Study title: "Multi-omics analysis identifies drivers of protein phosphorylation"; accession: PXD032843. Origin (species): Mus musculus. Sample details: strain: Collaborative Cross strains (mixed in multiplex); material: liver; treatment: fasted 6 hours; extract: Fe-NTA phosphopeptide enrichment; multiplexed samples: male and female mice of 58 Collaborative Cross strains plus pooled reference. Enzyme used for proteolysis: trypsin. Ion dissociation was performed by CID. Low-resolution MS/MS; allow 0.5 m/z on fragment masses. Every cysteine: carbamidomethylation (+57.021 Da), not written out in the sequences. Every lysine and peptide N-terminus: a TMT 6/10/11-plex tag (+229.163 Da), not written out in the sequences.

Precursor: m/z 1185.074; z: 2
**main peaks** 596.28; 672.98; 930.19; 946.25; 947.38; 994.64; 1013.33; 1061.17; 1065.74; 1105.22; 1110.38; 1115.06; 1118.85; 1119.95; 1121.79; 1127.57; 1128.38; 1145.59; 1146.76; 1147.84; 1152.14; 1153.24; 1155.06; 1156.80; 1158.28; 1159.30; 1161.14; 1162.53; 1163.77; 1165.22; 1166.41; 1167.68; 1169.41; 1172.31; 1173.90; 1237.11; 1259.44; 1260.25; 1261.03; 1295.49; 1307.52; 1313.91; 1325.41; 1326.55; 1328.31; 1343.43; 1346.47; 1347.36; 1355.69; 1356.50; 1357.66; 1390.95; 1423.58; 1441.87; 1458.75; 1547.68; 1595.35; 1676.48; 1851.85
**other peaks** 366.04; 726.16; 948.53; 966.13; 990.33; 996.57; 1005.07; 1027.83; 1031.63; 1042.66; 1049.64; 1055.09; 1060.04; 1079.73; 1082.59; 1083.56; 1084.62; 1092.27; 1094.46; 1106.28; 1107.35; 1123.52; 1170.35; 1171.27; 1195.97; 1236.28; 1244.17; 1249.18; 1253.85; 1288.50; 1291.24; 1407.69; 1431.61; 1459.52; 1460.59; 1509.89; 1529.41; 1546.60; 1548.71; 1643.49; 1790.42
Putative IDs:
- ALS[Phospho]IESLSPTDNSNGVNWR, 0.65
- ALSIES[Phospho]LSPTDNSNGVNWR, 0.25
Localization is not certain.
Organism: Mus musculus
Precursor neutral mass: 2368.133 Da
Peak labels (best match): 596.28 b4-H3PO4 | 946.25 y8 | 1082.59 a8 | 1110.38 b8 | 1162.53 y10 | 1259.44 y11 | 1346.47 y12 | 1423.58 b11 | 1546.60 y14